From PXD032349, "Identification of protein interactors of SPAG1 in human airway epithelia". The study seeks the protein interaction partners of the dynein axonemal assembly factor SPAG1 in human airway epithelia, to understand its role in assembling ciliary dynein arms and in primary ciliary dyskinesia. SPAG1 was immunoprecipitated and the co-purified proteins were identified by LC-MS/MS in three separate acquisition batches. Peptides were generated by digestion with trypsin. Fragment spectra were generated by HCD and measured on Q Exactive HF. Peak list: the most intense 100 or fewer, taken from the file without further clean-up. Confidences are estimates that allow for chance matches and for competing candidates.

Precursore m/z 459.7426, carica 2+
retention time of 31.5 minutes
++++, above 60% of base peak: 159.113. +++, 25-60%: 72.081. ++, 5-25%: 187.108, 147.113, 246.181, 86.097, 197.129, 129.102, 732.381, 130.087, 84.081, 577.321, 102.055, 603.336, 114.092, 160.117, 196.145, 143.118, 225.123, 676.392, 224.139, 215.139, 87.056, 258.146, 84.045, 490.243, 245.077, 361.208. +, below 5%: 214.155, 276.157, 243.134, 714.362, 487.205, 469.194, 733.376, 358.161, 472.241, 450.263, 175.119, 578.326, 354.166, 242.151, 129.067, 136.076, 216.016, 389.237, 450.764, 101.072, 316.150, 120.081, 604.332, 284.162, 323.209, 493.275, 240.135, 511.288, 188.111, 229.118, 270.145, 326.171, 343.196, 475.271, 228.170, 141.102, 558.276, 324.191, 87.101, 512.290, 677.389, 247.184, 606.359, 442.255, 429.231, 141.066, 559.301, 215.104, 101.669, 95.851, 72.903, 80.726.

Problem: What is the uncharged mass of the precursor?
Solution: It is 917.471 Da, since (m/z − 1.00728) × 2 gives that value.

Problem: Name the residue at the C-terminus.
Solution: Lysine (K)

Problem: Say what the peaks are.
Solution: 147.11 = y(1); 246.18 = y(2); 361.21 = y(3); 490.24 = y(4); 603.34 = y(5); 732.38 = y(6); 187.11 = b(2); 316.15 = b(3); 429.23 = b(4); 558.28 = b(5); 129.10 = y(1)-H2O; 130.09 = y(1)-NH3; 228.17 = y(2)-H2O; 343.20 = y(3)-H2O; 472.24 = y(4)-H2O; 714.36 = y(6)-H2O; 159.11 = a(2); 215.10 = internal DV; 215.14 = internal EL-CO; 225.12 = internal EL-H2O; 229.12 = internal VE; 243.13 = internal EL; 245.08 = internal ED; 358.16 = internal LED; 487.21 = internal ELED; 72.08 = Imm-V; 84.05 = Imm-E-H2O; 84.08 = Imm-K-NH3; 86.10 = Imm-L/I; 102.06 = Imm-E; 87.10 = Imm-L/I isotope; 160.12 = a(2) isotope; 188.11 = b(2) isotope; 247.18 = y(2) isotope

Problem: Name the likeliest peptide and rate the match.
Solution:
1. SVELEDVK (99%)

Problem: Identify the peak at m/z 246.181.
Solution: The annotation at m/z 246.181 is y(2), which stands for the last 2 residues (VK), charge 1+.

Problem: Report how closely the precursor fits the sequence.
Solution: The m/z calculates to 459.7426, so the error is +0.1 ppm.

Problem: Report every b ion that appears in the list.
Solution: b2, b3, b4 and b5.

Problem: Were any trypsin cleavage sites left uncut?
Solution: No, none.